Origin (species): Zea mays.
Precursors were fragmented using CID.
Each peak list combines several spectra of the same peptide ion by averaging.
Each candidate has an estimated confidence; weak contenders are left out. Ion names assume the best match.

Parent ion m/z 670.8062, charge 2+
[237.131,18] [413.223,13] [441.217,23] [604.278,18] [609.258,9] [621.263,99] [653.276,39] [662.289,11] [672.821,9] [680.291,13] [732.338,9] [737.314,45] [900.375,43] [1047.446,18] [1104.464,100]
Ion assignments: 609.26 is y5, 680.29 is y6 +A, 737.31 is y7 +G, 900.38 is y8 +Y, 1047.45 is y9 +F, 1104.46 is y10 +G, 621.26 is y11^2 +H, 237.13 is b2 +VH, 441.22 is b4 +GF, 604.28 is b5 +Y, 732.34 is b7 +GA, 413.22 is a4, 662.29 is precursor-NH3^2
Call: VHGFYGASSMER (0.99)
Modifications: none | Backbone bonds with an ion: 7 of 11 | Order not fixed by the main ion series: S8-R12